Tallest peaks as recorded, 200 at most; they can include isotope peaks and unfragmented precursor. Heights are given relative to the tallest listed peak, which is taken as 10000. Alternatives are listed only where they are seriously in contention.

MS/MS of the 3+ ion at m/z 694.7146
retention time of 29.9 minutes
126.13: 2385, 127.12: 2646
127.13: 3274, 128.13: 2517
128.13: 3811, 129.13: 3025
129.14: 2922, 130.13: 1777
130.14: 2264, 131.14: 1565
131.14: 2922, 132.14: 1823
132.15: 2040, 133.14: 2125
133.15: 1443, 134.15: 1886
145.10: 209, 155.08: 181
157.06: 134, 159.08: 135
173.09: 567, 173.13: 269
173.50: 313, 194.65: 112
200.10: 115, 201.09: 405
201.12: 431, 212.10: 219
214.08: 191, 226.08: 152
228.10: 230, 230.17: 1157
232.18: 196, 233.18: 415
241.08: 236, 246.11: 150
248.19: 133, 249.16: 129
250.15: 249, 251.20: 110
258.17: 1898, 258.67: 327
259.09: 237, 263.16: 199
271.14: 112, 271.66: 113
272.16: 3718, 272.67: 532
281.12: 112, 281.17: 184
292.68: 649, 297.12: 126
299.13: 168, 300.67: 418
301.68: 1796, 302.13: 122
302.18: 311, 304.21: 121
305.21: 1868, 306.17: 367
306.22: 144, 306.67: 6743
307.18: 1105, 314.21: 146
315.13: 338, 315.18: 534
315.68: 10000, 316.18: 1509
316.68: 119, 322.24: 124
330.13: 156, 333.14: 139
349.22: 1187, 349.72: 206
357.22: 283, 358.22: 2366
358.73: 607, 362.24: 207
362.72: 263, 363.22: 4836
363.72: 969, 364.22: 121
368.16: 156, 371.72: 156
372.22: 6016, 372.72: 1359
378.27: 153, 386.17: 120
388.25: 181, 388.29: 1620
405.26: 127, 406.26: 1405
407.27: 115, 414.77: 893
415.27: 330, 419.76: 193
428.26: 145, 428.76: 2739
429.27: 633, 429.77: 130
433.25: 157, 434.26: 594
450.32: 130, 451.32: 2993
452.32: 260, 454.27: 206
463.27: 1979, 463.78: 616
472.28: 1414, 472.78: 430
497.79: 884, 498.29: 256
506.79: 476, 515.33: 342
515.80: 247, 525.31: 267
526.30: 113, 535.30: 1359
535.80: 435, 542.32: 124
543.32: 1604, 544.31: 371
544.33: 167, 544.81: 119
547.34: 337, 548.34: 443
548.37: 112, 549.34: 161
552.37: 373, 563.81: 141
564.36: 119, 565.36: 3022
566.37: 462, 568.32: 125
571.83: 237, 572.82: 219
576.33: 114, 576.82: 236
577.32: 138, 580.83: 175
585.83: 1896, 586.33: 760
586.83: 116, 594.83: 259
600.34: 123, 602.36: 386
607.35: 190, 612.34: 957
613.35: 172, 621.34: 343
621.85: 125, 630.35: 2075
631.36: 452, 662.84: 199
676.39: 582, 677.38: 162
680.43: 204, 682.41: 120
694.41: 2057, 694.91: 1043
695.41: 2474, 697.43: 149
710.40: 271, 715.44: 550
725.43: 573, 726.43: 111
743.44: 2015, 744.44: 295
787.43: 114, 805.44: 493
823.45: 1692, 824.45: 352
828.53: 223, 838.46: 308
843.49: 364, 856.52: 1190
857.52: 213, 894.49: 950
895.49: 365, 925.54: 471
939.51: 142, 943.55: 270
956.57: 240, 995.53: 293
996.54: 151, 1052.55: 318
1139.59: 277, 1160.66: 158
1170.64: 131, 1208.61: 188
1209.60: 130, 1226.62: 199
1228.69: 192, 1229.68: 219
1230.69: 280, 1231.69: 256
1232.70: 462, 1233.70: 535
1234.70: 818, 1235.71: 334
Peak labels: b3^2+ = 315.68, b3-H2O^2+ = 306.67, b4^2+ = 372.22, b4-H2O^2+ = 363.22, reporter = 128.13, b2^2+ = 272.16, reporter = 127.13, reporter = 129.13, y2 = 565.36, y1 = 451.32, reporter = 129.14, reporter = 131.14, b5^2+ = 428.76, reporter = 127.12, reporter = 128.13, reporter = 126.13, reporter = 130.14, reporter = 133.14, b3 = 630.35, reporter = 132.15, b4 = 743.44, b6-H2O^2+ = 463.27, b9-H2O^2+ = 585.83, reporter = 134.15, cleaved tag = 305.21, reporter = 132.14, reporter = 130.13, y4 = 823.45, b2 = 543.32, reporter = 131.14, b3^2+ isotope = 316.18, reporter = 133.15, b6^2+ = 472.28, b1 = 406.26, b4^2+ isotope = 372.72, b8-H2O^2+ = 535.30, b5 = 856.52, b3-H2O^2+ isotope = 307.18, b4-H2O^2+ isotope = 363.72, b3-H2O = 612.34, y5 = 894.49, b9-H2O^2+ isotope = 586.33, b5^2+ isotope = 429.27, b6-H2O^2+ isotope = 463.78, y3-H2O = 676.39, b4-H2O = 725.43, int TA = 173.09, a4 = 715.44, b2^2+ isotope = 272.67, y4-H2O = 805.44, b7-H2O^2+ = 506.79, b6-H2O = 925.54, y2 isotope = 566.37, b3 isotope = 631.36, y2-NH3 = 548.34, b8-H2O^2+ isotope = 535.80, int SL = 201.12, b6^2+ isotope = 472.78, int AE = 201.09, a3 = 602.36, b8^2+ = 544.31, y5 isotope = 895.49, y4 isotope = 824.45, b10-H2O^2+ = 621.34, a2 = 515.33, y7 = 1052.55, b4 isotope = 744.44, y6 = 995.53, y8 = 1139.59, b6 = 943.55, int SL-CO = 173.13, b2-H2O = 525.31, y1 isotope = 452.32, b9^2+ = 594.83, b7^2+ = 515.80, int EE = 259.09, int EE-H2O = 241.08, int SGT-H2O = 228.10, a5 = 828.53, b5 isotope = 857.52, int TA-CO = 145.10, b2-H2O^2+ = 263.16, y9 = 1226.62, b5-H2O^2+ = 419.76, y9-H2O = 1208.61, int TA-H2O = 155.08, b3-H2O isotope = 613.35, b2 isotope = 544.33, y3-NH3 = 677.38, y2-NH3 isotope = 549.34, int AEE = 330.13, a1 = 378.27, y6 isotope = 996.54, int SGT = 246.11, int SLL = 314.21, cleaved tag isotope = 306.22, int SSGT = 333.14, int GT = 159.08, b9-H2O = 1170.64, b5^2+ 2nd isotope = 429.77, y9-H2O isotope = 1209.60, b10-H2O^2+ isotope = 621.85, int TAE = 302.13, b4-H2O^2+ 2nd isotope = 364.22, b3^2+ 2nd isotope = 316.68, b8^2+ isotope = 544.81, b9-H2O^2+ 2nd isotope = 586.83, b1 isotope = 407.27, b4-H2O isotope = 726.43
Possible sequences:
  [+304.2071]-THSLLSSGTAEENK[+304.2071]	firm
Modified residues: a TMTpro tag on the N-terminus and a TMTpro tag on K14; Formula: C76[13C]14H150N20[15N]4O31; Mass error: -1.5 ppm; Intensity explained: 77%; Bonds covered: 12 of 13; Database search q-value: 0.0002; Species: Rattus norvegicus

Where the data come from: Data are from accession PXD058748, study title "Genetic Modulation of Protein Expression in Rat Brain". Sample source (organism): Rattus norvegicus. The enzyme used for digestion was trypsin. How were the spectra acquired? On Orbitrap Fusion, using HCD.